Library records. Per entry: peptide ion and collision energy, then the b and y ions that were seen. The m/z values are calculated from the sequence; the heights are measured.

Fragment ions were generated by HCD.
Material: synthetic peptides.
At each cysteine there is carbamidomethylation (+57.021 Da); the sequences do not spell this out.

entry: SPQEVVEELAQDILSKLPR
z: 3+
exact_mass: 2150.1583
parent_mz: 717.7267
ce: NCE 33
ions:
  - {Mz: 175.119, I: 0.11, assignment: "y1"}
  - {Mz: 185.092, I: 0.36, assignment: "b2"}
  - {Mz: 272.172, I: 0.57, assignment: "y2"}
  - {Mz: 313.151, I: 0.16, assignment: "b3"}
  - {Mz: 357.237, I: 0.07, assignment: "y6(2+)"}
  - {Mz: 385.256, I: 0.35, assignment: "y3"}
  - {Mz: 413.779, I: 0.18, assignment: "y7(2+)"}
  - {Mz: 442.193, I: 0.58, assignment: "b4"}
  - {Mz: 513.351, I: 0.24, assignment: "y4"}
  - {Mz: 535.322, I: 0.09, assignment: "y9(2+)"}
  - {Mz: 541.262, I: 0.43, assignment: "b5"}
  - {Mz: 570.840, I: 0.23, assignment: "y10(2+)"}
  - {Mz: 600.383, I: 0.89, assignment: "y5"}
  - {Mz: 627.382, I: 0.21, assignment: "y11(2+)"}
  - {Mz: 640.330, I: 0.09, assignment: "b6"}
  - {Mz: 691.904, I: 0.30, assignment: "y12(2+)"}
  - {Mz: 713.467, I: 0.88, assignment: "y6"}
  - {Mz: 756.425, I: 0.67, assignment: "y13(2+)"}
  - {Mz: 769.373, I: 0.19, assignment: "b7"}
  - {Mz: 805.959, I: 1.00, assignment: "y14(2+)"}
  - {Mz: 826.551, I: 0.33, assignment: "y7"}
  - {Mz: 855.493, I: 0.68, assignment: "y15(2+)"}
  - {Mz: 898.415, I: 0.40, assignment: "b8"}
  - {Mz: 920.015, I: 0.62, assignment: "y16(2+)"}
  - {Mz: 941.578, I: 0.77, assignment: "y8"}
  - {Mz: 984.044, I: 0.28, assignment: "y17(2+)"}
  - {Mz: 1011.499, I: 0.08, assignment: "b9"}
  - {Mz: 1069.636, I: 0.69, assignment: "y9"}
  - {Mz: 1140.674, I: 0.67, assignment: "y10"}
  - {Mz: 1382.800, I: 0.08, assignment: "y12"}
  - {Mz: 1511.843, I: 0.08, assignment: "y13"}

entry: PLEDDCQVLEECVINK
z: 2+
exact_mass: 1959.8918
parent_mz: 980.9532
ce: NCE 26
ions:
  - {Mz: 147.113, I: 0.08, assignment: "y1"}
  - {Mz: 211.144, I: 0.32, assignment: "b2"}
  - {Mz: 261.156, I: 0.58, assignment: "y2"}
  - {Mz: 340.187, I: 0.33, assignment: "b3"}
  - {Mz: 374.240, I: 0.43, assignment: "y3"}
  - {Mz: 455.214, I: 0.38, assignment: "b4"}
  - {Mz: 473.308, I: 0.18, assignment: "y4"}
  - {Mz: 570.241, I: 0.49, assignment: "b5"}
  - {Mz: 633.339, I: 0.38, assignment: "y5"}
  - {Mz: 696.336, I: 0.04, assignment: "y11(2+)"}
  - {Mz: 730.271, I: 0.16, assignment: "b6"}
  - {Mz: 762.381, I: 0.43, assignment: "y6"}
  - {Mz: 858.330, I: 0.32, assignment: "b7"}
  - {Mz: 875.885, I: 0.12, assignment: "y14(2+)"}
  - {Mz: 891.424, I: 0.61, assignment: "y7"}
  - {Mz: 932.427, I: 0.18, assignment: "y15(2+)"}
  - {Mz: 957.398, I: 0.67, assignment: "b8"}
  - {Mz: 1004.508, I: 1.00, assignment: "y8"}
  - {Mz: 1070.482, I: 0.38, assignment: "b9"}
  - {Mz: 1103.577, I: 0.45, assignment: "y9"}
  - {Mz: 1199.525, I: 0.16, assignment: "b10"}
  - {Mz: 1231.635, I: 0.18, assignment: "y10"}
  - {Mz: 1328.568, I: 0.16, assignment: "b11"}
  - {Mz: 1391.666, I: 0.22, assignment: "y11"}
  - {Mz: 1506.693, I: 0.18, assignment: "y12"}
  - {Mz: 1621.720, I: 0.08, assignment: "y13"}
  - {Mz: 1750.762, I: 0.06, assignment: "y14"}

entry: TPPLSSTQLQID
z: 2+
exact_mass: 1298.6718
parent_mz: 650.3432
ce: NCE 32
ions:
  - {Mz: 134.045, I: 0.29, assignment: "y1"}
  - {Mz: 199.108, I: 0.08, assignment: "b2"}
  - {Mz: 247.129, I: 0.54, assignment: "y2"}
  - {Mz: 409.245, I: 0.10, assignment: "b4"}
  - {Mz: 684.356, I: 0.12, assignment: "b7"}
  - {Mz: 812.415, I: 1.00, assignment: "b8"}
  - {Mz: 925.499, I: 0.37, assignment: "b9"}
  - {Mz: 1053.557, I: 0.41, assignment: "b10"}

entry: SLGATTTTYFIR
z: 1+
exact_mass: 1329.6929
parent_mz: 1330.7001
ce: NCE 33
ions:
  - {Mz: 175.119, I: 1.00, assignment: "y1"}
  - {Mz: 201.123, I: 0.05, assignment: "b2"}
  - {Mz: 258.145, I: 0.15, assignment: "b3"}
  - {Mz: 288.203, I: 0.11, assignment: "y2"}
  - {Mz: 329.182, I: 0.14, assignment: "b4"}
  - {Mz: 430.230, I: 0.14, assignment: "b5"}
  - {Mz: 435.271, I: 0.18, assignment: "y3"}
  - {Mz: 531.277, I: 0.06, assignment: "b6"}
  - {Mz: 598.335, I: 0.23, assignment: "y4"}
  - {Mz: 632.325, I: 0.05, assignment: "b7"}
  - {Mz: 699.382, I: 0.16, assignment: "y5"}
  - {Mz: 733.373, I: 0.04, assignment: "b8"}
  - {Mz: 800.430, I: 0.13, assignment: "y6"}
  - {Mz: 896.436, I: 0.04, assignment: "b9"}
  - {Mz: 901.478, I: 0.10, assignment: "y7"}
  - {Mz: 1002.525, I: 0.05, assignment: "y8"}
  - {Mz: 1043.504, I: 0.03, assignment: "b10"}
  - {Mz: 1073.563, I: 0.05, assignment: "y9"}
  - {Mz: 1130.584, I: 0.05, assignment: "y10"}
  - {Mz: 1156.589, I: 0.02, assignment: "b11"}
  - {Mz: 1243.668, I: 0.03, assignment: "y11"}

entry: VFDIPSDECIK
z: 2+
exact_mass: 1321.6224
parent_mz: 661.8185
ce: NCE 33
ions:
  - {Mz: 147.113, I: 0.09, assignment: "y1"}
  - {Mz: 247.144, I: 0.20, assignment: "b2"}
  - {Mz: 260.197, I: 0.10, assignment: "y2"}
  - {Mz: 362.171, I: 0.84, assignment: "b3"}
  - {Mz: 420.228, I: 0.06, assignment: "y3"}
  - {Mz: 424.695, I: 0.08, assignment: "y7(2+)"}
  - {Mz: 475.255, I: 0.04, assignment: "b4"}
  - {Mz: 481.237, I: 0.01, assignment: "y8(2+)"}
  - {Mz: 549.270, I: 0.07, assignment: "y4"}
  - {Mz: 664.297, I: 0.03, assignment: "y5"}
  - {Mz: 751.329, I: 0.06, assignment: "y6"}
  - {Mz: 848.382, I: 1.00, assignment: "y7"}
  - {Mz: 1076.493, I: 0.16, assignment: "y9"}
  - {Mz: 1223.561, I: 0.02, assignment: "y10"}

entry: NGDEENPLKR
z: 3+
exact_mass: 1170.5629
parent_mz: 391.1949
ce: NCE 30
ions:
  - {Mz: 172.072, I: 0.05, assignment: "b2"}
  - {Mz: 175.119, I: 1.00, assignment: "y1"}
  - {Mz: 257.179, I: 0.40, assignment: "y4(2+)"}
  - {Mz: 303.214, I: 0.29, assignment: "y2"}
  - {Mz: 314.200, I: 0.22, assignment: "y5(2+)"}
  - {Mz: 378.722, I: 0.15, assignment: "y6(2+)"}
  - {Mz: 416.298, I: 0.14, assignment: "y3"}
  - {Mz: 443.243, I: 0.24, assignment: "y7(2+)"}
  - {Mz: 500.757, I: 0.11, assignment: "y8(2+)"}
  - {Mz: 513.351, I: 0.67, assignment: "y4"}
  - {Mz: 529.267, I: 0.16, assignment: "y9(2+)"}
  - {Mz: 627.394, I: 0.22, assignment: "y5"}
  - {Mz: 756.436, I: 0.10, assignment: "y6"}

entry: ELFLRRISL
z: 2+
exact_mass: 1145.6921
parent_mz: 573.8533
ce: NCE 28
ions:
  - {Mz: 132.102, I: 0.08, assignment: "y1"}
  - {Mz: 219.134, I: 0.25, assignment: "y2"}
  - {Mz: 243.134, I: 0.20, assignment: "b2"}
  - {Mz: 322.714, I: 0.01, assignment: "y5(2+)"}
  - {Mz: 332.218, I: 0.02, assignment: "y3"}
  - {Mz: 379.256, I: 0.02, assignment: "y6(2+)"}
  - {Mz: 390.202, I: 0.08, assignment: "b3"}
  - {Mz: 408.248, I: 0.17, assignment: "b6(2+)"}
  - {Mz: 452.790, I: 0.16, assignment: "y7(2+)"}
  - {Mz: 464.790, I: 0.11, assignment: "b7(2+)"}
  - {Mz: 488.319, I: 0.11, assignment: "y4"}
  - {Mz: 508.306, I: 0.36, assignment: "b8(2+)"}
  - {Mz: 509.332, I: 1.00, assignment: "y8(2+)"}
  - {Mz: 644.420, I: 0.02, assignment: "y5"}
  - {Mz: 659.388, I: 0.05, assignment: "b5"}

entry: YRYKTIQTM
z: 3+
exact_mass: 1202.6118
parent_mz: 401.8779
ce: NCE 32
ions:
  - {Mz: 150.058, I: 1.00, assignment: "y1"}
  - {Mz: 251.106, I: 0.26, assignment: "y2"}
  - {Mz: 320.172, I: 0.31, assignment: "b2"}
  - {Mz: 356.692, I: 0.19, assignment: "b5(2+)"}
  - {Mz: 361.199, I: 0.05, assignment: "y6(2+)"}
  - {Mz: 413.235, I: 0.18, assignment: "b6(2+)"}
  - {Mz: 483.235, I: 0.18, assignment: "b3"}
  - {Mz: 611.330, I: 0.33, assignment: "b4"}
  - {Mz: 712.378, I: 0.19, assignment: "b5"}
  - {Mz: 825.462, I: 0.05, assignment: "b6"}
  - {Mz: 953.520, I: 0.04, assignment: "b7"}

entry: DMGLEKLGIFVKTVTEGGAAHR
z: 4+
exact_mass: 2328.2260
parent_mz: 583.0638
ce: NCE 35
ions:
  - {Mz: 156.593, I: 0.06, assignment: "y2(2+)"}
  - {Mz: 175.119, I: 0.39, assignment: "y1"}
  - {Mz: 192.111, I: 0.19, assignment: "y3(2+)"}
  - {Mz: 227.630, I: 0.24, assignment: "y4(2+)"}
  - {Mz: 247.075, I: 0.46, assignment: "b2"}
  - {Mz: 256.140, I: 0.33, assignment: "y5(2+)"}
  - {Mz: 284.651, I: 0.62, assignment: "y6(2+)"}
  - {Mz: 304.096, I: 0.50, assignment: "b3"}
  - {Mz: 312.178, I: 0.32, assignment: "y2"}
  - {Mz: 349.172, I: 0.09, assignment: "y7(2+)"}
  - {Mz: 376.204, I: 0.05, assignment: "y11(3+)"}
  - {Mz: 383.215, I: 0.56, assignment: "y3"}
  - {Mz: 399.696, I: 0.16, assignment: "y8(2+)"}
  - {Mz: 409.226, I: 0.04, assignment: "y12(3+)"}
  - {Mz: 417.180, I: 0.08, assignment: "b4"}
  - {Mz: 422.715, I: 0.02, assignment: "b8(2+)"}
  - {Mz: 449.230, I: 0.05, assignment: "y9(2+)"}
  - {Mz: 454.252, I: 0.23, assignment: "y4"}
  - {Mz: 458.249, I: 0.10, assignment: "y13(3+)"}
  - {Mz: 479.257, I: 0.02, assignment: "b9(2+)"}
  - {Mz: 495.944, I: 0.02, assignment: "y14(3+)"}
  - {Mz: 499.754, I: 0.11, assignment: "y10(2+)"}
  - {Mz: 511.274, I: 0.34, assignment: "y5"}
  - {Mz: 514.951, I: 0.01, assignment: "y15(3+)"}
  - {Mz: 546.223, I: 0.07, assignment: "b5"}
  - {Mz: 552.646, I: 0.02, assignment: "y16(3+)"}
  - {Mz: 552.792, I: 0.01, assignment: "b10(2+)"}
  - {Mz: 563.802, I: 0.41, assignment: "y11(2+)"}
  - {Mz: 568.295, I: 1.00, assignment: "y6"}
  - {Mz: 595.344, I: 0.12, assignment: "y17(3+)"}
  - {Mz: 613.336, I: 0.18, assignment: "y12(2+)"}
  - {Mz: 638.358, I: 0.13, assignment: "y18(3+)"}
  - {Mz: 673.359, I: 0.04, assignment: "b20(3+)"}
  - {Mz: 674.318, I: 0.04, assignment: "b6"}
  - {Mz: 676.053, I: 0.10, assignment: "y19(3+)"}
  - {Mz: 686.870, I: 0.33, assignment: "y13(2+)"}
  - {Mz: 695.060, I: 0.97, assignment: "y20(3+)"}
  - {Mz: 697.338, I: 0.35, assignment: "y7"}
  - {Mz: 716.897, I: 0.04, assignment: "b13(2+)"}
  - {Mz: 738.740, I: 0.02, assignment: "y21(3+)"}
  - {Mz: 743.412, I: 0.07, assignment: "y14(2+)"}
  - {Mz: 766.431, I: 0.03, assignment: "b14(2+)"}
  - {Mz: 771.923, I: 0.26, assignment: "y15(2+)"}
  - {Mz: 798.385, I: 0.44, assignment: "y8"}
  - {Mz: 828.465, I: 0.18, assignment: "y16(2+)"}
  - {Mz: 844.423, I: 0.17, assignment: "b8"}
  - {Mz: 892.513, I: 0.06, assignment: "y17(2+)"}
  - {Mz: 897.454, I: 0.14, assignment: "y9"}
  - {Mz: 938.498, I: 0.02, assignment: "b18(2+)"}
  - {Mz: 957.034, I: 0.03, assignment: "y18(2+)"}
  - {Mz: 998.501, I: 0.21, assignment: "y10"}
  - {Mz: 1104.576, I: 0.04, assignment: "b10"}
  - {Mz: 1126.596, I: 0.05, assignment: "y11"}
  - {Mz: 1203.644, I: 0.04, assignment: "b11"}